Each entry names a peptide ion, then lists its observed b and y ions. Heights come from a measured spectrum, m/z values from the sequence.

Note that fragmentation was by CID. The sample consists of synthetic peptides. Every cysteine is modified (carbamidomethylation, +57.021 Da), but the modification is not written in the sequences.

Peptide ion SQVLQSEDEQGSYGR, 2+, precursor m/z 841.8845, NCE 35
315.166	0.25 (b3)
395.204	0.16 (y3)
428.250	0.16 (b4)
482.236	0.11 (y4)
539.257	0.43 (y5)
556.309	0.14 (b5)
628.263	0.04 (y11 2+)
643.341	0.06 (b6)
667.316	0.23 (y6)
684.805	0.10 (y12 2+)
734.339	0.22 (y13 2+)
772.384	0.07 (b7)
796.358	0.16 (y7)
798.368	0.01 (y14 2+)
887.411	0.08 (b8)
911.385	0.34 (y8)
1016.453	0.10 (b9)
1040.428	0.27 (y9)
1127.460	1.00 (y10)
1144.512	0.17 (b10)
1201.533	0.07 (b11)
1255.519	0.41 (y11)
1288.565	0.10 (b12)
1368.603	0.33 (y12)
1451.629	0.09 (b13)
1467.671	0.10 (y13)
1508.650	0.03 (b14)

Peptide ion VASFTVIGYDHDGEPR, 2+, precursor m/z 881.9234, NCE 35
272.172	0.13 (y2)
401.214	0.02 (y3)
458.236	0.17 (y4)
506.261	0.04 (b5)
523.220	0.02 (y9 2+)
573.263	0.06 (y5)
579.762	0.03 (y10 2+)
595.796	0.03 (b11 2+)
605.329	0.06 (b6)
629.297	0.07 (y11 2+)
653.309	0.02 (b12 2+)
679.820	0.07 (y12 2+)
681.820	0.01 (b13 2+)
710.322	0.19 (y6)
718.413	0.04 (b7)
746.341	0.02 (b14 2+)
753.355	0.11 (y13 2+)
775.435	0.05 (b8)
794.868	0.01 (b15 2+)
796.871	0.21 (y14 2+)
825.349	0.21 (y7)
832.389	0.08 (y15 2+)
938.498	0.01 (b9)
988.412	0.26 (y8)
1045.433	1.00 (y9)
1053.525	0.01 (b10)
1158.517	0.66 (y10)
1190.584	0.06 (b11)
1257.586	0.17 (y11)
1305.611	0.16 (b12)
1358.634	0.09 (y12)
1362.632	0.02 (b13)
1491.675	0.31 (b14)
1505.702	0.01 (y13)
1588.728	0.02 (b15)

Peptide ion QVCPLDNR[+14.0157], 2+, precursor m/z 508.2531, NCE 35
189.135	0.31 (y1)
228.134	0.14 (b2)
266.148	0.15 (y4 2+)
303.178	0.32 (y2)
314.674	0.16 (y5 2+)
388.165	0.26 (b3)
394.690	0.41 (y6 2+)
418.204	0.47 (y3)
444.224	0.12 (y7 2+)
485.218	0.17 (b4)
531.289	0.04 (y4)
598.302	0.08 (b5)
628.341	1.00 (y5)
713.329	0.84 (b6)
788.372	0.36 (y6)
827.372	0.18 (b7)
887.440	0.02 (y7)

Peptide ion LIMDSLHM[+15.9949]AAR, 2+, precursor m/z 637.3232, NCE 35
227.175	0.15 (b2)
246.156	0.05 (y2)
317.193	0.07 (y3)
357.689	0.05 (y6 2+)
358.216	0.02 (b3)
401.205	0.10 (y7 2+)
458.719	0.17 (y8 2+)
464.229	0.24 (y4)
473.243	0.12 (b4)
479.230	0.12 (b8 2+)
514.749	0.02 (b9 2+)
524.239	1.00 (y9 2+)
550.267	0.02 (b10 2+)
560.275	0.10 (b5)
580.781	0.29 (y10 2+)
601.287	0.61 (y5)
673.359	0.05 (b6)
714.372	0.15 (y6)
801.404	0.32 (y7)
810.418	0.20 (b7)
916.431	0.37 (y8)
957.453	0.07 (b8)
1028.490	0.07 (b9)
1047.471	0.56 (y9)
1099.527	0.15 (b10)

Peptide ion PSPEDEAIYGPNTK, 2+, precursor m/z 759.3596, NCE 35
411.187	0.03 (b4)
459.256	0.06 (y4)
516.278	0.20 (y5)
526.214	0.08 (b5)
655.257	0.07 (b6)
667.317	1.00 (y12 2+)
679.341	0.27 (y6)
710.833	0.05 (y13 2+)
726.294	0.06 (b7)
792.425	0.08 (y7)
839.378	0.08 (b8)
863.462	0.08 (y8)
992.505	0.13 (y9)
1002.441	0.09 (b9)
1059.463	0.03 (b10)
1107.532	0.08 (y10)
1236.574	0.02 (y11)
1333.627	0.12 (y12)
1371.606	0.02 (b13)
1420.659	0.01 (y13)

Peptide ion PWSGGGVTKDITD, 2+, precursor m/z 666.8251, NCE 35
235.092	0.21 (y2)
284.139	0.42 (b2)
348.177	0.02 (y3)
371.171	0.14 (b3)
396.211	0.01 (y7 2+)
428.193	0.06 (b4)
435.727	0.01 (b9 2+)
453.232	0.01 (y9 2+)
463.203	0.03 (y4)
481.743	0.02 (y10 2+)
485.214	0.05 (b5)
493.241	0.67 (b10 2+)
525.259	0.04 (y11 2+)
542.236	0.11 (b6)
549.783	0.29 (b11 2+)
591.298	0.64 (y5)
600.306	0.75 (b12 2+)
618.299	0.08 (y12 2+)
641.304	0.35 (b7)
692.346	0.31 (y6)
742.352	0.20 (b8)
791.415	0.08 (y7)
848.436	0.12 (y8)
870.447	0.18 (b9)
905.457	0.11 (y9)
962.479	0.29 (y10)
985.474	0.23 (b10)
1049.511	1.00 (y11)
1098.558	0.72 (b11)
1199.605	0.02 (b12)
1235.590	0.07 (y12)

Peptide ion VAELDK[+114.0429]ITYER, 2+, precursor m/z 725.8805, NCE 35
300.155	0.12 (b3)
304.162	0.16 (y2)
385.706	0.03 (b6 2+)
413.239	0.06 (b4)
462.251	0.06 (y6 2+)
467.225	0.56 (y3)
519.764	0.06 (y7 2+)
528.266	0.10 (b5)
568.273	1.00 (y4)
576.306	0.30 (y8 2+)
638.825	0.01 (b10 2+)
640.828	0.34 (y9 2+)
676.346	0.23 (y10 2+)
681.357	0.63 (y5)
770.404	0.20 (b6)
883.488	0.42 (b7)
923.495	0.42 (y6)
984.536	0.25 (b8)
1038.521	0.59 (y7)
1147.599	0.12 (b9)
1151.605	0.29 (y8)
1276.642	0.10 (b10)
1280.648	0.08 (y9)

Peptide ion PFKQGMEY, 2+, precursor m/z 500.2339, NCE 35
182.081	0.23 (y1)
245.128	0.25 (b2)
311.124	0.07 (y2)
345.176	0.04 (b6 2+)
373.223	0.16 (b3)
378.173	0.02 (y6 2+)
409.697	0.51 (b7 2+)
442.164	0.04 (y3)
558.303	0.05 (b5)
627.244	0.14 (y5)
689.344	0.30 (b6)
755.339	1.00 (y6)
818.387	0.29 (b7)
902.408	0.50 (y7)

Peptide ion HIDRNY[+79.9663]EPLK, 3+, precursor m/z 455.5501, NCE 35
130.602	0.02 (y2 2+)
147.113	0.09 (y1)
183.592	0.03 (b3 2+)
251.150	0.09 (b2)
260.197	0.03 (y2)
261.643	0.05 (b4 2+)
318.664	0.03 (b5 2+)
357.250	0.16 (y3)
365.165	0.01 (y5 2+)
366.177	0.03 (b3)
422.186	0.04 (y6 2+)
440.179	0.16 (b6 2+)
486.292	0.03 (y4)
500.237	0.08 (y7 2+)
504.700	0.53 (b7 2+)
522.278	0.01 (b4)
553.227	1.00 (b8 2+)
557.750	0.32 (y8 2+)
609.769	0.33 (b9 2+)
614.292	0.33 (y9 2+)
729.322	0.01 (y5)
1008.393	0.07 (b7)

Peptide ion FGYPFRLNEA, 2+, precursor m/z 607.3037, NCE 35
368.160	0.33 (b3)
423.727	0.22 (y7 2+)
505.259	0.33 (y8 2+)
562.780	0.89 (b9 2+)
846.447	1.00 (y7)